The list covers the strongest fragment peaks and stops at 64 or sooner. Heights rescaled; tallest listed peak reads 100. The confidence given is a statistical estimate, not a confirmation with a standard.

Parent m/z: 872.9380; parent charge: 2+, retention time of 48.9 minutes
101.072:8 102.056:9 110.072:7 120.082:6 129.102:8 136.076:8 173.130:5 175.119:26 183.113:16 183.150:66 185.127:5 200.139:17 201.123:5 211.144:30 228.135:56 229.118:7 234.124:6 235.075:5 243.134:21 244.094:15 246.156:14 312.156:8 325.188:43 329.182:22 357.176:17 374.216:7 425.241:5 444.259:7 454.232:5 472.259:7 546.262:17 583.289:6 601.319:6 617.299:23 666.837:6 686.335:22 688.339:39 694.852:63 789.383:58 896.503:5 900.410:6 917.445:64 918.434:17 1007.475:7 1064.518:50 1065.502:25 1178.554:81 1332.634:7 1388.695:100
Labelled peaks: 175.119 is y1; 246.156 is y2; 374.216 is y3; 546.262 is y4; 617.299 is y5; 688.339 is y6; 789.383 is y7; 917.445 is y8; 1064.518 is y9; 1178.554 is y10; 1388.695 is y12; 694.852 is y12++; 228.135 is b3; 357.176 is b4; 454.232 is b5; 900.410 is y8-NH3; 686.335 is y12-NH3++; 200.139 is a3; 329.182 is a4; 183.150 is int(PI-CO); 211.144 is int(PI); 243.134 is int(LE); 244.094 is int(AD[Carbamidomethyl]); 325.188 is int(PIN); 472.259 is int(PINF); 101.072 is imm Q; 102.056 is imm E; 120.082 is imm F
ID: GGLEPINFQTAAD[Carbamidomethyl]QAR [90%]
PTMs: carbamidomethylation on D13; Chemical formula: C74H117N23O26; Matched intensity: 84%; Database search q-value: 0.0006; From protein: Ovalbumin (SERPINB14, P01012); Precursor neutral mass: 1743.861 Da; Order not shown by the fragments: G1-L3

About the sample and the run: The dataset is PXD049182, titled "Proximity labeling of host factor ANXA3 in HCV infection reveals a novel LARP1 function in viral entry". The sample: organism: Homo sapiens; hepatitis C virus; strain: Huh7.5; material: cell lysate streptavidin pull-down; extract: biotinylated proteins, streptavidin enrichment, in-gel trypsin digest. enzyme=trypsin. Fragmentation: HCD; instrument: Q Exactive.